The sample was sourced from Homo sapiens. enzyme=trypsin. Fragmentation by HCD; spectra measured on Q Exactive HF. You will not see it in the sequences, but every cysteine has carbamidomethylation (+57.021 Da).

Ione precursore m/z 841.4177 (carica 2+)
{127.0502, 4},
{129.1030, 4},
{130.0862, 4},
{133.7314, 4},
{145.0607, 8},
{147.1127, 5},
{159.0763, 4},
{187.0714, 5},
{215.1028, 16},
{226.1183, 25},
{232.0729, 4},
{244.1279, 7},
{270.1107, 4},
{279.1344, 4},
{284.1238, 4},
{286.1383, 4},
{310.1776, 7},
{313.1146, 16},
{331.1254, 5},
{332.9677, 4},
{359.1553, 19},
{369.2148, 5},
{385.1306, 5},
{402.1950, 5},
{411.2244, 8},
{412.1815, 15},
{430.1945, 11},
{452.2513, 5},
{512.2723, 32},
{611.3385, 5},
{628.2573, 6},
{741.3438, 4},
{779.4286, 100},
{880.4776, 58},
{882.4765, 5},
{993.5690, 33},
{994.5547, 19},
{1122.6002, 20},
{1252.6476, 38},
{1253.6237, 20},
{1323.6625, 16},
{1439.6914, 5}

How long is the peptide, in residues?
Number of residues: 15.

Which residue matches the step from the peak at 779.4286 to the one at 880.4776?
The observed gap, 101.0490, agrees with the residue mass of threonine (T), 101.0477.

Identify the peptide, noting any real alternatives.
{"KDDGGSEITNYILEK": "99%"}

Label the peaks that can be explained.
y1 147.11; y6 779.43; y7 880.48; y8 993.57; y9 1122.60; y12 1323.66; b2 244.13; b3 359.16; y1-H2O 129.10; y1-NH3 130.09; b2-H2O 226.12; int. GS-H2O 127.05; int. GS 145.06; int. GGSE 331.13

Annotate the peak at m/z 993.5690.
m/z 993.5690: y8, the last 8 residues (ITNYILEK), charge 1+.

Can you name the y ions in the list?
y1, y6, y7, y8, y9 and y12.

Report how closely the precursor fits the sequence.
By calculation the m/z is 841.4176, which means an error of +0.1 ppm.